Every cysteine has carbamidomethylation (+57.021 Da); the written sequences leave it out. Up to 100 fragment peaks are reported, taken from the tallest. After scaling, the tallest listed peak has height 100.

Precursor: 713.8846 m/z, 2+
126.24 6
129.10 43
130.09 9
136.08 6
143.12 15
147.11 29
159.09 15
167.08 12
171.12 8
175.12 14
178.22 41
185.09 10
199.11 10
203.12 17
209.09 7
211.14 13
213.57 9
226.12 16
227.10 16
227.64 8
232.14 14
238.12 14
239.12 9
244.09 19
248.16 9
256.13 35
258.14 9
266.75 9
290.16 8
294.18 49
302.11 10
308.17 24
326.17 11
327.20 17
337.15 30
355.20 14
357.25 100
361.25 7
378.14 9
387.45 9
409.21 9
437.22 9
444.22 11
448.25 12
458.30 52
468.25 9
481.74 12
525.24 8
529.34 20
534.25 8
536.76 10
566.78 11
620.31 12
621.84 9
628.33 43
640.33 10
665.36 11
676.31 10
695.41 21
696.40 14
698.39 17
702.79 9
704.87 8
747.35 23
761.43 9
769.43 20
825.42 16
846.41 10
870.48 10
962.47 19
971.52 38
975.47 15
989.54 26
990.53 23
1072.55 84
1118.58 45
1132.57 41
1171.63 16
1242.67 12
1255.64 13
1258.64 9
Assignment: PSAVTTTAHLATTR (very high)
Modifications: none; Calculated mass: 1425.7576 Da; Error: -2.1 ppm; Share of listed intensity explained: 18%; Backbone bonds with an ion: 10 of 13; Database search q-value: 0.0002; From protein: Three-prime repair exonuclease 1 (TREX1, Q9NSU2); Neutral mass: 1425.755 Da; Residues whose order the peaks leave open: H9-L10, A11-T13
Fragment matches: y1 (175.12) | y4 (448.25) | y6 (698.39) | y7 (769.43) | y8 (870.48) | y9 (971.52) | y11 (1171.63) | y12 (1242.67) | y12^2 (621.84) | y13^2 (665.36) | b2 (185.09) | b3 (256.13) | b4 (355.20) | b2-18 (167.08) | b3-18 (238.12) | b7-18 (640.33) | a4 (327.20)

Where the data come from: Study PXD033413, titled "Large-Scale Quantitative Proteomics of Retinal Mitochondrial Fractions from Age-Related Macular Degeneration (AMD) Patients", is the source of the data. organism=Homo sapiens. The proteins had been digested by trypsin. Instrument used: Orbitrap Fusion Lumos.